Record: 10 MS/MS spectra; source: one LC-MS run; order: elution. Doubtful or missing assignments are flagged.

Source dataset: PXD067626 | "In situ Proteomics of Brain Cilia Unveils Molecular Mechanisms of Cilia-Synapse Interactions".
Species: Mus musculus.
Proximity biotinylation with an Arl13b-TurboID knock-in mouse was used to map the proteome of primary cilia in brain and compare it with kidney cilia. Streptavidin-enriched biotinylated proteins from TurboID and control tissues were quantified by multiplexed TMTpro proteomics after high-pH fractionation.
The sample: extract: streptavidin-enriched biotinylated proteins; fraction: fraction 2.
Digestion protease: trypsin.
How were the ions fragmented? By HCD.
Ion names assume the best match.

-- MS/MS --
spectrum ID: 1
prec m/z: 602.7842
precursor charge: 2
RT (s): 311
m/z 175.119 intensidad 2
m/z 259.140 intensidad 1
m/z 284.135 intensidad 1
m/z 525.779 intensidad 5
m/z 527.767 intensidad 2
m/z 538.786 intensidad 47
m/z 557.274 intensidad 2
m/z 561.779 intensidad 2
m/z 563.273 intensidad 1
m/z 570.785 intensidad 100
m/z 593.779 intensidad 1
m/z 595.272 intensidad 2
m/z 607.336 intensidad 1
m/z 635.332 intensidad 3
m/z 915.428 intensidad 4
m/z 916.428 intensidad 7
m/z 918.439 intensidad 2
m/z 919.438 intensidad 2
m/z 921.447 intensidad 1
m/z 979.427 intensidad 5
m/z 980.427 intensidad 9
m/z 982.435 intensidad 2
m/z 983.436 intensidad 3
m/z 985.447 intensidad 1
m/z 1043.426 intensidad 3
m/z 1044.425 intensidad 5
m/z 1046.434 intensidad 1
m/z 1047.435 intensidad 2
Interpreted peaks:
ion	m/z
y(1) +R	175.119
b(4)	635.332
y(2)-NH3	259.140
a(4)	607.336
precursor-CH4SO(2+)	570.785
precursor-H2O(2+)	593.779
Interpretation: [+304.2071]-GSGEM[+15.9949]M[+15.9949]TR (high, 90%)
PTMs: a TMTpro tag on the N-terminus, oxidation on M5 and oxidation on M6
Matched intensity: 50%

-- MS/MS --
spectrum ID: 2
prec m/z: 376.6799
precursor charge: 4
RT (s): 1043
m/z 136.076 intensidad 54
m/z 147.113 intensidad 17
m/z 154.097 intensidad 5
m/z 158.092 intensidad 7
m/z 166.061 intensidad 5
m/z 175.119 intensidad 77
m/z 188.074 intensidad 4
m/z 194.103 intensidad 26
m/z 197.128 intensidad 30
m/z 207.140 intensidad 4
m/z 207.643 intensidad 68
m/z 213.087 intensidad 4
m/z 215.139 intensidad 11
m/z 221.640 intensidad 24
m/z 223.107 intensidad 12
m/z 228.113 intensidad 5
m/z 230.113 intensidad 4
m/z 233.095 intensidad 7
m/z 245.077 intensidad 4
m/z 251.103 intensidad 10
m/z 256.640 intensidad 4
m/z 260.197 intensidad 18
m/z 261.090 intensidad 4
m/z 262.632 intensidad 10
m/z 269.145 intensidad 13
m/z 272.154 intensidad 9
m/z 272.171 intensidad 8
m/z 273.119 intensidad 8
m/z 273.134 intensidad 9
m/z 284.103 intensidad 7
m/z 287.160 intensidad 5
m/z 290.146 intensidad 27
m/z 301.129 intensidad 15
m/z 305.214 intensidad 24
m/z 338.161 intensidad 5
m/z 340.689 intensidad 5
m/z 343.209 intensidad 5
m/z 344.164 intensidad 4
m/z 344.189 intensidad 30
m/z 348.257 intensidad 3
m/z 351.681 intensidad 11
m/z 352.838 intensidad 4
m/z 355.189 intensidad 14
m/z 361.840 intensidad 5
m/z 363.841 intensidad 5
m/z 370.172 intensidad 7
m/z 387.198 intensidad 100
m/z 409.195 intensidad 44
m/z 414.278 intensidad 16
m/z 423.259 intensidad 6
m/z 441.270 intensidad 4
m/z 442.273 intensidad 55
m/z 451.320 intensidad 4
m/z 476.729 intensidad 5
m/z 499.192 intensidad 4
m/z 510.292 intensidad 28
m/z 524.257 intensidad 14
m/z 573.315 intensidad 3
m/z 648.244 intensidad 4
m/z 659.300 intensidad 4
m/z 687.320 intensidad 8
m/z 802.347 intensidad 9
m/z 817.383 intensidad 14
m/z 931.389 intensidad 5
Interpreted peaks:
ion	m/z
y(1) +R	175.119
y(2) +D	290.146
y(3) +P	387.198
y(3)(2+)	194.103
y(4) +H	524.257
y(4)(2+)	262.632
y(5) +Y	687.320
y(5)(2+)	344.164
y(6) +D	802.347
y(7) +E	931.389
b(1) +[+304.2071]-H	442.273
b(1)(2+)	221.640
b(2) +M	573.315
b(2)(2+)	287.160
b(3)(2+) +E	351.681
b(4) +D	817.383
b(4)(2+)	409.195
y(1)-NH3	158.092
y(2)-NH3	273.119
y(3)-NH3	370.172
a(1)	414.278
int(PD)	213.087
int(ME-CO)	233.095
int(ED)	245.077
int(ME)	261.090
int(YH-CO)	273.134
int(YH)	301.129
immonium Y	136.076
whole tag	305.214
Interpretation: [+304.2071]-HMEDYHPDR (very high, 99%)
PTMs: a TMTpro tag on the N-terminus
Matched intensity: 62%
From protein: Rho guanine nucleotide exchange factor 7 (Arhgef7, Q9ES28)
Position in protein: 402-410

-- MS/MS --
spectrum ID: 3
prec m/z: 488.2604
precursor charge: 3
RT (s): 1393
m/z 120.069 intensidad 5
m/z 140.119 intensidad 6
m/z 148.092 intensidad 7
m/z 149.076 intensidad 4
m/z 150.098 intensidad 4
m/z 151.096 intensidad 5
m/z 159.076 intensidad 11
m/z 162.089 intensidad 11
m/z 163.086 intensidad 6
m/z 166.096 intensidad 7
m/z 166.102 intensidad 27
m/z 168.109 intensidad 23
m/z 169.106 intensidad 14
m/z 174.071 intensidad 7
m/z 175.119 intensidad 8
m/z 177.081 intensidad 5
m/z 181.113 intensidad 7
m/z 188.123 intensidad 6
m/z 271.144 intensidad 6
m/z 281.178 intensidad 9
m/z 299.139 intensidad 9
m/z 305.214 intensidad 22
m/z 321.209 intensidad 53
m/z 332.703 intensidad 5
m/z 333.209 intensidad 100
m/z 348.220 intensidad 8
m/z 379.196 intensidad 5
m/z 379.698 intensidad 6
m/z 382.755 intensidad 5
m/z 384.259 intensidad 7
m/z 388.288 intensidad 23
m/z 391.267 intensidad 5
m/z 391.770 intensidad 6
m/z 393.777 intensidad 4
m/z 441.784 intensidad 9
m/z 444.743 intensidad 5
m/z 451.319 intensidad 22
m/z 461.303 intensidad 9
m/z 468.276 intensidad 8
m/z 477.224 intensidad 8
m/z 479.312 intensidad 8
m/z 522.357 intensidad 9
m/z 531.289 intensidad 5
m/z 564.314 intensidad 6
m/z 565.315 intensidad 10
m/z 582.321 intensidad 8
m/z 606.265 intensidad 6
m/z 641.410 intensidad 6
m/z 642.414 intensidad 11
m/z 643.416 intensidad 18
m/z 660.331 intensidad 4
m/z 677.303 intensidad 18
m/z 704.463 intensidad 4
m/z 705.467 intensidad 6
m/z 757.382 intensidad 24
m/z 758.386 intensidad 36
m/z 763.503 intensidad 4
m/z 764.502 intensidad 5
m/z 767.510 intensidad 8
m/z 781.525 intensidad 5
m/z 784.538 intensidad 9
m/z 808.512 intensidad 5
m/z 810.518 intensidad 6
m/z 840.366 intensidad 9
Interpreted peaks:
ion	m/z
y(1) +K[+304.2071]	451.319
y(2) +A	522.357
b(1) +[+304.2071]-Y	468.276
b(2) +N	582.321
b(2)-H2O	564.314
whole tag	305.214
Interpretation: [+304.2071]-YNEDDAK[+304.2071] (high, 90%)
PTMs: a TMTpro tag on the N-terminus and a TMTpro tag on K7
Matched intensity: 10%
From protein: E3 ubiquitin-protein ligase ARIH1 (Arih1, Q9Z1K5)
Position in protein: 390-396

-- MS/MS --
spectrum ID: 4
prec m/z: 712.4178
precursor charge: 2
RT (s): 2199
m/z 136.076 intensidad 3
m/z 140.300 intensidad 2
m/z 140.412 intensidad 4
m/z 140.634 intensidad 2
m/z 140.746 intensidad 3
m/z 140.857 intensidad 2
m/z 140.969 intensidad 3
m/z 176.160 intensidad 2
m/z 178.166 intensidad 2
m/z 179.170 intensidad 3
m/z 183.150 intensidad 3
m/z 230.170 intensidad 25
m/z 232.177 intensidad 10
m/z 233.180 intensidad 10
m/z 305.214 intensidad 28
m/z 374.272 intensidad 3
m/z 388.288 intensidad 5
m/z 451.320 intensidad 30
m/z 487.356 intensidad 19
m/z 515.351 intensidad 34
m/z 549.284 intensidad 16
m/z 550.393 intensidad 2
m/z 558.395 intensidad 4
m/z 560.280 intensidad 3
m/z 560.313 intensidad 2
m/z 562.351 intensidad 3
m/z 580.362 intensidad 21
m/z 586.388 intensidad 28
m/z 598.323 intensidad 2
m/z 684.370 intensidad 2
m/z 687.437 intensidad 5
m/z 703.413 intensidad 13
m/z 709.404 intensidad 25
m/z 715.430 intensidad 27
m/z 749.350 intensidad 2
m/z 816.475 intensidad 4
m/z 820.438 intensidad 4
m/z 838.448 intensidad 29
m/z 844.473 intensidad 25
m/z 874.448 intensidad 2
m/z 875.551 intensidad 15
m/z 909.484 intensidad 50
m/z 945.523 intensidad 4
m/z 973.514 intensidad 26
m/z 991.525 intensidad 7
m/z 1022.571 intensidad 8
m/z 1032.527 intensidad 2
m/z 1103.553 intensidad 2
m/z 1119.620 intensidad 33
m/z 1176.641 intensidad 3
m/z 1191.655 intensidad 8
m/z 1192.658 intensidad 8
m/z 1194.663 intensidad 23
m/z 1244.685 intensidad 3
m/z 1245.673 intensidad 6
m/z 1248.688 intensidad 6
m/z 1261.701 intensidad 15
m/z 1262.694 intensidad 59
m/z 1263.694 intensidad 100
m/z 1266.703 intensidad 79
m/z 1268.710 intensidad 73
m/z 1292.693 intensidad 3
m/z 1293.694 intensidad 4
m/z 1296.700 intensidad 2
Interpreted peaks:
ion	m/z
y(1) +K[+304.2071]	451.320
y(2) +E	580.362
y(3) +E	709.404
y(4) +E	838.448
y(5) +A	909.484
y(6) +I	1022.571
b(2) +[+304.2071]-PI	515.351
b(3) +A	586.388
b(4) +E	715.430
b(5) +E	844.473
b(6) +E	973.514
y(2)-H2O	562.351
y(4)-H2O	820.438
a(1)	374.272
a(2)	487.356
a(3)	558.395
a(4)	687.437
a(5)	816.475
a(6)	945.523
precursor-H2O(2+)	703.413
whole tag	305.214
Interpretation: [+304.2071]-PIAEEEK[+304.2071] (low, 50%) / [+304.2071]-PLAEEEK[+304.2071] (low, 50%)

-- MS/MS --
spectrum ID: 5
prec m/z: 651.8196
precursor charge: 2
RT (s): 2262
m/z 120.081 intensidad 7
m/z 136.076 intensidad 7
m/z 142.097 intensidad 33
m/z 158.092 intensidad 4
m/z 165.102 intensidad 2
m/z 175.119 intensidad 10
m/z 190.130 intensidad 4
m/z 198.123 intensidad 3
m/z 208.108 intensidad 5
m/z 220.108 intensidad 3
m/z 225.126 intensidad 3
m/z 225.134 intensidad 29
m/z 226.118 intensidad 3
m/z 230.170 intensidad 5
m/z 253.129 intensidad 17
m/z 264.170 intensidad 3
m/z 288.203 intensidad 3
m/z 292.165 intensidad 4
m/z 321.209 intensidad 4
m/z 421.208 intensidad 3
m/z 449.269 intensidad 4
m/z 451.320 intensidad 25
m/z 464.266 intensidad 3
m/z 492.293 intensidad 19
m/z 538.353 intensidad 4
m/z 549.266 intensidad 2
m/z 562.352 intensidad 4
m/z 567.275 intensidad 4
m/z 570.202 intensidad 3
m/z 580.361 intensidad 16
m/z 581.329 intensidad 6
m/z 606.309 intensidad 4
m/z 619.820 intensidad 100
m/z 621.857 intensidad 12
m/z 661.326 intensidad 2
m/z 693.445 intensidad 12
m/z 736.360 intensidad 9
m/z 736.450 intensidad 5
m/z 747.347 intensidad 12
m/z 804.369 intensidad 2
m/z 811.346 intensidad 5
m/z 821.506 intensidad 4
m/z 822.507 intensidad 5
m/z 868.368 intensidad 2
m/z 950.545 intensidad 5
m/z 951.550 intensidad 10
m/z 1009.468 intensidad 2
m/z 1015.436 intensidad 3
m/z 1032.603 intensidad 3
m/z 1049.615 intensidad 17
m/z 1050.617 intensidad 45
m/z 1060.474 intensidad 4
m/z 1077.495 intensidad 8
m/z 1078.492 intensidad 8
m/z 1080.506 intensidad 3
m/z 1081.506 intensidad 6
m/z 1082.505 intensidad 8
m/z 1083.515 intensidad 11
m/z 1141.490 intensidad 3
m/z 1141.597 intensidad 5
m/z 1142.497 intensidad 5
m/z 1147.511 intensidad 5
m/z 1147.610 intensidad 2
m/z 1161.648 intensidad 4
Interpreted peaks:
ion	m/z
y(1) +R	175.119
y(2) +L	288.203
y(4) +GF	492.293
y(6) +ED	736.360
b(2) +[+304.2071]-M[+15.9949]D	567.275
b(4) +ED	811.346
b(5) +G	868.368
b(6) +F	1015.436
y(1)-NH3	158.092
b(2)-H2O	549.266
b(4)-CH4SO	747.347
b(5)-CH4SO	804.369
precursor-CH4SO(2+)	619.820
immonium F	120.081
Interpretation: [+304.2071]-M[+15.9949]DEDGFLR (high, 90%)
PTMs: a TMTpro tag on the N-terminus and oxidation on M1
Matched intensity: 32%

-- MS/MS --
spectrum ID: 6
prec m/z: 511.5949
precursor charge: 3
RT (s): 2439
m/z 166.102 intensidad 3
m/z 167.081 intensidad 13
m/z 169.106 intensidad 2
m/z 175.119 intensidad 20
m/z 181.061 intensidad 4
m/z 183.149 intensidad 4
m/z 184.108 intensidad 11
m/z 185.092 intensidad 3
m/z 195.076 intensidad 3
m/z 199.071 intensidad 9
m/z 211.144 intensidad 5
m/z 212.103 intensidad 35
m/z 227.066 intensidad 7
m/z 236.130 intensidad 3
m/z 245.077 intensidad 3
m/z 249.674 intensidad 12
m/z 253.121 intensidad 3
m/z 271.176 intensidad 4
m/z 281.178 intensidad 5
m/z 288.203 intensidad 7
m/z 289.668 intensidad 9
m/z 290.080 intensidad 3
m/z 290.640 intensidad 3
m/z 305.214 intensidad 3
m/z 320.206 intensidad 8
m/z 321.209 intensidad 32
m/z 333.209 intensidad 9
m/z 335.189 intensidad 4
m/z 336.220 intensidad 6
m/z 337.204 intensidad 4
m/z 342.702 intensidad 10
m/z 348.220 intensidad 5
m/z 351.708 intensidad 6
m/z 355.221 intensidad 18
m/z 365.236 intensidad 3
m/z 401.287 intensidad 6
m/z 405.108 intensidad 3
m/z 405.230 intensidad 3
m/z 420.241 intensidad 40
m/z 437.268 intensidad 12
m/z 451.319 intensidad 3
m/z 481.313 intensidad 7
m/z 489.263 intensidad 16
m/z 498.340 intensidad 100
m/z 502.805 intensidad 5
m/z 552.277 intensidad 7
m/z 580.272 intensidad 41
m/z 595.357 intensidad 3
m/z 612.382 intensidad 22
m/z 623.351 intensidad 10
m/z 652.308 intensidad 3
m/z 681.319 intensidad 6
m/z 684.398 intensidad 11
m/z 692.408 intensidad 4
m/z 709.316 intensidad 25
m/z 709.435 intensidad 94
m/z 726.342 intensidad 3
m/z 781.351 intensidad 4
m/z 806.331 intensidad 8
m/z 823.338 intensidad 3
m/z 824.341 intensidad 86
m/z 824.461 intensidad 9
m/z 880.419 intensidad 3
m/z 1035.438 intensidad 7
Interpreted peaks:
ion	m/z
y(1) +R	175.119
y(2) +I	288.203
y(3) +L	401.287
y(4) +P	498.340
y(4)(2+)	249.674
y(5) +N	612.382
y(6) +P	709.435
y(6)(2+)	355.221
y(7) +D	824.461
b(1) +[+304.2071]-D	420.241
b(2) +C[+57.0215]	580.272
b(3) +E	709.316
b(4) +D	824.341
b(6) +PN	1035.438
y(2)-NH3	271.176
y(4)-NH3	481.313
y(5)-NH3	595.357
y(6)-NH3	692.408
b(4)-H2O	806.331
a(2)	552.277
a(3)	681.319
int(PL-CO)	183.149
int(PN-CO)	184.108
int(PL)	211.144
int(PN)	212.103
int(ED-H2O)	227.066
int(ED)	245.077
int(C[+57.0215]E)	290.080
int(C[+57.0215]ED)	405.108
whole tag	305.214
Interpretation: [+304.2071]-DC[+57.0215]EDPNPLIR (very high, 99%)
PTMs: a TMTpro tag on the N-terminus and carbamidomethylation on C2
Matched intensity: 73%

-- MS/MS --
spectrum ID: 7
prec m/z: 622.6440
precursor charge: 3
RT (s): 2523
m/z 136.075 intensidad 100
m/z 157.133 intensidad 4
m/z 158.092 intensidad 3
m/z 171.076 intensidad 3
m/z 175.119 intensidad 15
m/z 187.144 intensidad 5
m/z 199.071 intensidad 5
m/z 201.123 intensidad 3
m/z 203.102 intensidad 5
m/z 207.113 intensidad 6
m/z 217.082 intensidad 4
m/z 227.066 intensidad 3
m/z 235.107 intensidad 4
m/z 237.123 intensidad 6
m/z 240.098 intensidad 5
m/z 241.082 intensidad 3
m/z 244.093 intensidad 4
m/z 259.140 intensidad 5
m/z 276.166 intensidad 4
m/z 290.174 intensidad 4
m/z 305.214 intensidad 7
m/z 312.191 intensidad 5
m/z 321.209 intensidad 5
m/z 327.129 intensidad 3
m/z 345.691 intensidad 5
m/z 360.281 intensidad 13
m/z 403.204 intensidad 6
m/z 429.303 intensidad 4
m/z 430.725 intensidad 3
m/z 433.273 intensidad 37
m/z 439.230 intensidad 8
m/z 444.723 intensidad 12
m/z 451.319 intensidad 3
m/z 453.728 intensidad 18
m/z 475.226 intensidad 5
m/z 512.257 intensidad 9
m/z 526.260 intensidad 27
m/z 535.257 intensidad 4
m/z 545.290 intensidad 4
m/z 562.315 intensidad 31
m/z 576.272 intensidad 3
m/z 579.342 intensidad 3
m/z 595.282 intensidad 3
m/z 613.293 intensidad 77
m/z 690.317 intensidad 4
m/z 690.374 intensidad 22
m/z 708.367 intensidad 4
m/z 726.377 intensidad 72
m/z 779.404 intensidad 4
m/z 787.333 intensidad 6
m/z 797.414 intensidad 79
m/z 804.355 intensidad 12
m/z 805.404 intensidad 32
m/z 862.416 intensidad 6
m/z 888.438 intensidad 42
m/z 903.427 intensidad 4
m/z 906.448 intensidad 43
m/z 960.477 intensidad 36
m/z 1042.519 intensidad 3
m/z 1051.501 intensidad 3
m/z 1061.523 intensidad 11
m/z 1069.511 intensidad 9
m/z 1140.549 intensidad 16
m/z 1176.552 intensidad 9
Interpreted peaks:
ion	m/z
y(1) +R	175.119
y(2) +T	276.166
y(3) +Y	439.230
y(4) +S	526.260
y(5) +S	613.293
y(6) +L	726.377
y(7) +A	797.414
y(8) +Y	960.477
y(9) +T	1061.523
y(10) +D	1176.552
b(1) +[+304.2071]-Q	433.273
b(2) +E	562.315
b(3) +Q	690.374
b(4) +D	805.404
b(5) +T	906.448
b(6) +Y	1069.511
b(7) +A	1140.549
y(1)-NH3	158.092
y(2)-NH3	259.140
y(5)-H2O	595.282
y(6)-H2O	708.367
y(7)-H2O	779.404
b(2)-NH3	545.290
b(5)-H2O	888.438
b(6)-H2O	1051.501
int(DT-H2O)	199.071
int(LS)	201.123
int(YA-CO)	207.113
int(DT)	217.082
int(YA)	235.107
int(QD)	244.093
immonium Y	136.075
whole tag	305.214
Interpretation: [+304.2071]-QEQDTYALSSYTR (very high, 99%)
PTMs: a TMTpro tag on the N-terminus
Matched intensity: 81%
From protein: Acetyl-CoA acetyltransferase, mitochondrial (Acat1, Q8QZT1)
Position in protein: 206-218

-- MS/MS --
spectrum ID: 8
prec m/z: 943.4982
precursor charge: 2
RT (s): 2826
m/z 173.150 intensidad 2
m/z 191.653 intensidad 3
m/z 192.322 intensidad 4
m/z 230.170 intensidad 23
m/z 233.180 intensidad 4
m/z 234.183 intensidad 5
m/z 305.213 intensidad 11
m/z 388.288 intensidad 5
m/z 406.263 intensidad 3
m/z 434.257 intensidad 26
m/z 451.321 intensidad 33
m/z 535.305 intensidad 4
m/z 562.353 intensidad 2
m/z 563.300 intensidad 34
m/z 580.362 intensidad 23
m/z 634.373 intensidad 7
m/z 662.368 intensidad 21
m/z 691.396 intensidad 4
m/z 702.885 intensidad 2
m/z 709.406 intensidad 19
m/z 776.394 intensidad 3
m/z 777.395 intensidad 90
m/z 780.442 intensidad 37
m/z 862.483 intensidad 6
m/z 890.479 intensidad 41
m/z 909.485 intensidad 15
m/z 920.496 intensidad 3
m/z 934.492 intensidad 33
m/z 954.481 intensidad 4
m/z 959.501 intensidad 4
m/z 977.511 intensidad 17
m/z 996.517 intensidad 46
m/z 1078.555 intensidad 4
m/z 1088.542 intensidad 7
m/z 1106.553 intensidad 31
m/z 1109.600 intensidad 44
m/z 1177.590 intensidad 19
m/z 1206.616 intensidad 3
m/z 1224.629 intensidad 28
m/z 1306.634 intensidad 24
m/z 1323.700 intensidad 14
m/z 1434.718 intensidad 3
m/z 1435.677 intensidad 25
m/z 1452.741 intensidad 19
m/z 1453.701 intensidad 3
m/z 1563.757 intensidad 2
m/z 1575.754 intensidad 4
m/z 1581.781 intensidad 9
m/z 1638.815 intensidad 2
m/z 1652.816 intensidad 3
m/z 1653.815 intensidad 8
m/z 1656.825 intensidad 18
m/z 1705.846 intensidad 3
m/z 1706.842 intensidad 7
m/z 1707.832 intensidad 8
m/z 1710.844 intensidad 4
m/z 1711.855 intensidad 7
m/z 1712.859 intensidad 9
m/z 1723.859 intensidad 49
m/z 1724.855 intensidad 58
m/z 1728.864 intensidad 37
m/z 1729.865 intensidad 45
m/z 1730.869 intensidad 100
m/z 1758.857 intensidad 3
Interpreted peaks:
ion	m/z
y(1) +K[+304.2071]	451.321
y(2) +E	580.362
y(3) +E	709.406
y(4) +A	780.442
y(5) +E	909.485
y(6) +S	996.517
y(7) +I	1109.600
y(8) +D	1224.629
y(9) +V	1323.700
y(10) +E	1452.741
b(1) +[+304.2071]-E	434.257
b(2) +E	563.300
b(3) +V	662.368
b(4) +D	777.395
b(5) +I	890.479
b(6) +S	977.511
b(7) +E	1106.553
b(8) +A	1177.590
b(9) +E	1306.634
b(10) +E	1435.677
y(2)-H2O	562.353
y(3)-H2O	691.396
y(8)-H2O	1206.616
y(10)-H2O	1434.718
b(6)-H2O	959.501
b(7)-H2O	1088.542
a(1)	406.263
a(2)	535.305
a(3)	634.373
a(5)	862.483
a(7)	1078.555
precursor-H2O(2+)	934.492
whole tag	305.213
Interpretation: [+304.2071]-EEVDISEAEEK[+304.2071] (very high, 99%)
PTMs: a TMTpro tag on the N-terminus and a TMTpro tag on K11
Matched intensity: 61%
From protein: Syndecan-2 (Sdc2, P43407)
Position in protein: 111-121

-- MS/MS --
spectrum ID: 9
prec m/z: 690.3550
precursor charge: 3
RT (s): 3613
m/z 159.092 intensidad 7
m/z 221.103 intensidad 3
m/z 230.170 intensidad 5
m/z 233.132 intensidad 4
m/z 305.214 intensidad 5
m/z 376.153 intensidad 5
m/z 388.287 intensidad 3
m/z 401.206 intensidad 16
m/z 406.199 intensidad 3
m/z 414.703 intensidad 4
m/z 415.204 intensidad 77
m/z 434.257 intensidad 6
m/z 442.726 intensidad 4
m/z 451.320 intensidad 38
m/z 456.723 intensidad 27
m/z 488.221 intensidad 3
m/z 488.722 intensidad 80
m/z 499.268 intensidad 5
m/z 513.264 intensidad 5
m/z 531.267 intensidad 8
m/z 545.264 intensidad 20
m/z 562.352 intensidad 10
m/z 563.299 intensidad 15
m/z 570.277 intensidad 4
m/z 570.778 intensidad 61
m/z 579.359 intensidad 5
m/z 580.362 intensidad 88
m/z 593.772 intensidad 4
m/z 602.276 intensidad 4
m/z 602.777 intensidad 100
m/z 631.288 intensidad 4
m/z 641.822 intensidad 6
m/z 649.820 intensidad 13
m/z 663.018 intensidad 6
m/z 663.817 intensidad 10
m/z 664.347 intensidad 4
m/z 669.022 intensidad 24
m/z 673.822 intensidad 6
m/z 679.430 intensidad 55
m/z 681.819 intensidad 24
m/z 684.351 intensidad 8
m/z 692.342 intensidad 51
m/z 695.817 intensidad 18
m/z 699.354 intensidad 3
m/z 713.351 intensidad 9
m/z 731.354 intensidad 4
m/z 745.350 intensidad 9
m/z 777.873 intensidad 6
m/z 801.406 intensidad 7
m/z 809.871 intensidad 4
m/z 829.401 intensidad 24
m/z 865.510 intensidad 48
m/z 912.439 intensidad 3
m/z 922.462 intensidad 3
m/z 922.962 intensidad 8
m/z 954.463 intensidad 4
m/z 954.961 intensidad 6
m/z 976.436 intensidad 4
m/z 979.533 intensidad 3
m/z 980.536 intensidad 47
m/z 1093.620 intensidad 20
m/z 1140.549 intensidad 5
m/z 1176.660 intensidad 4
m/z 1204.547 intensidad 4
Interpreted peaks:
ion	m/z
y(1) +K[+304.2071]	451.320
y(2) +E	580.362
y(3) +V	679.430
y(4) +W	865.510
y(5) +D	980.536
y(6) +I	1093.620
b(1) +[+304.2071]-E	434.257
b(2) +E	563.299
b(3) +E	692.342
b(4) +H	829.401
b(4)(2+)	415.204
b(5) +M[+15.9949]	976.436
b(5)(2+)	488.722
b(6)(2+) +I	545.264
b(7) +D	1204.547
b(7)(2+)	602.777
b(8)(2+) +W	695.817
b(9)(2+) +V	745.350
b(10)(2+) +E	809.871
y(2)-H2O	562.352
y(7)-CH4SO	1176.660
b(4)-H2O(2+)	406.199
b(5)-CH4SO	912.439
b(7)-CH4SO	1140.549
b(7)-H2O(2+)	593.772
a(3)	664.347
a(4)	801.406
precursor-CH4SO(3+)	669.022
precursor-H2O(3+)	684.351
int(M[+15.9949]ID)	376.153
immonium W	159.092
whole tag	305.214
Interpretation: [+304.2071]-EEEHM[+15.9949]IDWVEK[+304.2071] (very high, 99%)
PTMs: a TMTpro tag on the N-terminus, oxidation on M5 and a TMTpro tag on K11
Matched intensity: 74%
From protein: ATP synthase peripheral stalk subunit b, mitochondrial (Atp5pb, Q9CQQ7)
Position in protein: 211-221

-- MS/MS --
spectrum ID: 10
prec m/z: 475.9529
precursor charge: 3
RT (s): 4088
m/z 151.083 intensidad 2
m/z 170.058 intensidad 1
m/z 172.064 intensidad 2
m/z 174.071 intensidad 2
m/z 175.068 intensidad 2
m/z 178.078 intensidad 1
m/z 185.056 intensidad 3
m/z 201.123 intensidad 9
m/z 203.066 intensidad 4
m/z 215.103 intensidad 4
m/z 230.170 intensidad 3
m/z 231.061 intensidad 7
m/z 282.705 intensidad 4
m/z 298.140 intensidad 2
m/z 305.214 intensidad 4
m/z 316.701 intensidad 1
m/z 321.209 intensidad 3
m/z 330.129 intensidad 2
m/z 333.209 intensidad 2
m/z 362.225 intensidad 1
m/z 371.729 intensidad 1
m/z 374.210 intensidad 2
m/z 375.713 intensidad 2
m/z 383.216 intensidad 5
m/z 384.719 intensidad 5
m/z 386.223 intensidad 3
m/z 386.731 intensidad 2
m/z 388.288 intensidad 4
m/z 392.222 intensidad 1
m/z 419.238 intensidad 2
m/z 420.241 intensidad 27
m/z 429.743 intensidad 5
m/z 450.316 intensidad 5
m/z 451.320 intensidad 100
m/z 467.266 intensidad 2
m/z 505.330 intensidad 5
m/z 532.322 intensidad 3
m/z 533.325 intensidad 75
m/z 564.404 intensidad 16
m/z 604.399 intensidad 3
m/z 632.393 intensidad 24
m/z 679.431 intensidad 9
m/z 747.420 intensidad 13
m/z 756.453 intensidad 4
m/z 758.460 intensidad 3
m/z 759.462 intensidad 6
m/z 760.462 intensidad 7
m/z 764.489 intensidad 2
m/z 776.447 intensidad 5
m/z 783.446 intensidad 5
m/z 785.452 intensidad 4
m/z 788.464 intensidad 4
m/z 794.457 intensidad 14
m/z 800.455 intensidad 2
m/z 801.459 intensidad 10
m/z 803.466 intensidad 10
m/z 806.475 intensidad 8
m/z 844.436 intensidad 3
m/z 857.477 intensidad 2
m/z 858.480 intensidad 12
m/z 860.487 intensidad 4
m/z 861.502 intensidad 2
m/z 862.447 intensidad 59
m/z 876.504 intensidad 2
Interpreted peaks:
ion	m/z
y(1) +K[+304.2071]	451.320
y(2) +L	564.404
y(2)(2+)	282.705
y(3) +D	679.431
y(4) +D	794.457
b(1) +[+304.2071]-D	420.241
b(2) +L	533.325
b(3) +V	632.393
b(4) +D	747.420
b(5) +D	862.447
y(4)-H2O	776.447
y(5)-NH3	876.504
b(5)-H2O	844.436
a(2)	505.330
a(3)	604.399
int(DD-CO)	203.066
int(VD)	215.103
int(DD)	231.061
int(VDD)	330.129
whole tag	305.214
Interpretation: [+304.2071]-DLVDDLK[+304.2071] (very high, 99%)
PTMs: a TMTpro tag on the N-terminus and a TMTpro tag on K7
Matched intensity: 70%
From protein: Annexin A5 (Anxa5, P48036)
Position in protein: 62-68